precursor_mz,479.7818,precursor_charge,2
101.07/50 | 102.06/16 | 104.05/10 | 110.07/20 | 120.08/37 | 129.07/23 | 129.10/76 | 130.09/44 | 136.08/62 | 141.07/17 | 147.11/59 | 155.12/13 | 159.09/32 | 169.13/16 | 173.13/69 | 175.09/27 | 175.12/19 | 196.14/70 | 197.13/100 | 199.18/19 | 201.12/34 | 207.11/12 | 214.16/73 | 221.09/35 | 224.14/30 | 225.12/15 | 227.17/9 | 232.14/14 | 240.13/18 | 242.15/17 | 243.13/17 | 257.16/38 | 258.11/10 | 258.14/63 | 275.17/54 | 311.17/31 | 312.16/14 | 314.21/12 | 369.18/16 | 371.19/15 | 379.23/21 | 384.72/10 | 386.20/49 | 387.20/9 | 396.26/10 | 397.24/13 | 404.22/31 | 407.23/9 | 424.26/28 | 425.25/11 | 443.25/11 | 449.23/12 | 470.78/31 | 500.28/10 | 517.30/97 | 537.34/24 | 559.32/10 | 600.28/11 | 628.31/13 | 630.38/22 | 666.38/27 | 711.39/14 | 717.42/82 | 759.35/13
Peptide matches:
#1 QLSILEQK	0.99
Modified residues: none
Monoisotopic mass: 957.5495 Da
Precursor mass error: -0.5 ppm
Intensity explained: 63%
Bond coverage: 6 of 7
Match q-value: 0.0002
Taxon: Bombyx mori
Observed mass: 957.549 Da
Residues whose order the peaks leave open: Q1-L2
What each peak is:
101.07/50 a1 | 102.06/16 imm. E | 104.05/10 unknown | 110.07/20 unknown | 120.08/37 unknown | 129.07/23 unknown | 129.10/76 y1-H2O | 130.09/44 y1-NH3 | 136.08/62 unknown | 141.07/17 unknown | 147.11/59 y1 | 155.12/13 unknown | 159.09/32 unknown | 169.13/16 unknown | 173.13/69 internal LS-CO | 175.09/27 unknown | 175.12/19 unknown | 196.14/70 unknown | 197.13/100 unknown | 199.18/19 internal IL-CO | 201.12/34 internal LS | 207.11/12 unknown | 214.16/73 a2 | 221.09/35 unknown | 224.14/30 b2-H2O | 225.12/15 b2-NH3 | 227.17/9 internal IL | 232.14/14 unknown | 240.13/18 unknown | 242.15/17 b2 | 243.13/17 internal LE | 257.16/38 y2-H2O | 258.11/10 internal EQ | 258.14/63 y2-NH3 | 275.17/54 y2 | 311.17/31 b3-H2O | 312.16/14 b3-NH3 | 314.21/12 internal LSI | 369.18/16 unknown | 371.19/15 internal LEQ | 379.23/21 unknown | 384.72/10 unknown | 386.20/49 y3-H2O | 387.20/9 unknown | 396.26/10 unknown | 397.24/13 unknown | 404.22/31 y3 | 407.23/9 unknown | 424.26/28 b4-H2O | 425.25/11 unknown | 443.25/11 internal SILE | 449.23/12 unknown | 470.78/31 precursor-H2O++ | 500.28/10 y4-NH3 | 517.30/97 y4 | 537.34/24 b5-H2O | 559.32/10 unknown | 600.28/11 unknown | 628.31/13 unknown | 630.38/22 y5 | 666.38/27 b6-H2O | 711.39/14 unknown | 717.42/82 y6 | 759.35/13 unknown

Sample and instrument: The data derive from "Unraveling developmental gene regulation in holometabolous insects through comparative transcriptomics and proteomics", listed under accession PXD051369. The biological material was derived from Bombyx mori. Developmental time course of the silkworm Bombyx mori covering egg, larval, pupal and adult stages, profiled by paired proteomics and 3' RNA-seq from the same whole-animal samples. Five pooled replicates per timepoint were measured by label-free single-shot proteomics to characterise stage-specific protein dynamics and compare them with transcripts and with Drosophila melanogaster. Protein cleavage by trypsin. The peptide ions were fragmented by HCD; the mass spectrometer was Orbitrap Exploris 480.